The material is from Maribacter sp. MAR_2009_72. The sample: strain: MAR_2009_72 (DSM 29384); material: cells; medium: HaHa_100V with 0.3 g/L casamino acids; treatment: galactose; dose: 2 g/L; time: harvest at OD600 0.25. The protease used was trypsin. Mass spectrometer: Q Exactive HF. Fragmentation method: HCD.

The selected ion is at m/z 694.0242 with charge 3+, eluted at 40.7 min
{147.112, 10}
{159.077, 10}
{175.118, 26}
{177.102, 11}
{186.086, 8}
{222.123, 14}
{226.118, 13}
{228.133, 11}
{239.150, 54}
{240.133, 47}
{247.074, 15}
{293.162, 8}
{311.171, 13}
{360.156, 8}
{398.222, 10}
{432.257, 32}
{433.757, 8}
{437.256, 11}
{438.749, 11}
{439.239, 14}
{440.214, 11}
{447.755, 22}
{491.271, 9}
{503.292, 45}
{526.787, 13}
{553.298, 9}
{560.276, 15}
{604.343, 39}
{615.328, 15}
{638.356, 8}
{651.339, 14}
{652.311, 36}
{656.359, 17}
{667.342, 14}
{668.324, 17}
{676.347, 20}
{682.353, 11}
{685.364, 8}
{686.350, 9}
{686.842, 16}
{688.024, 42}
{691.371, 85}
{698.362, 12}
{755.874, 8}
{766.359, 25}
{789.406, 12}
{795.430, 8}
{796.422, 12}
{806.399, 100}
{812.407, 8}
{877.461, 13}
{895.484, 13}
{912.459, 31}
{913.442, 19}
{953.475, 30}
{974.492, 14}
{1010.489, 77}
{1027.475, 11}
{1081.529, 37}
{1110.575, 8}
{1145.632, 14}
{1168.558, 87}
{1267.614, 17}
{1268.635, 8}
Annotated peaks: 175.118 is y1, 432.257 is y4, 503.292 is y5, 604.343 is y6, 691.371 is y7, 806.399 is y8, 953.475 is y9, 1010.489 is y10, 1081.529 is y11, 1168.558 is y12, 1267.614 is y13, 698.362 is y14^2+, 755.874 is y15^2+, 912.459 is y18^2+, 651.339 is y19^3+, 239.150 is b2-18, 240.133 is b2-17, 311.171 is b3-17, 440.214 is b4-17, 553.298 is b5-17, 667.342 is b6-18, 668.324 is b6-17, 795.430 is b7-18, 796.422 is b7-17, 398.222 is b7-18^2+, 895.484 is b8-17, 447.755 is b8-18^2+, 491.271 is b9-18^2+, 526.787 is b10-18^2+, 1110.575 is b11-17, 686.350 is b13-18^2+, 686.842 is b13-17^2+, 688.024 is precursor-18^3+, 159.077 is int(SA)
What it could be:
- QKAELDKVSAGFDSTASGLR (0.99)
Modified residues: none | Chemical formula: C88H146N26O32 | Calculated mass: 2079.0596 Da | Precursor neutral mass: 2079.051 Da | Stretches of unproven order: A3-L5, S17-L19
Apparently also in the isolation window: MDINFNPENHR, charge 2, m/z 693.81; its peaks: 247.074 is b2, 360.156 is b3, 652.311 is y5, 766.359 is y6, 1027.475 is y8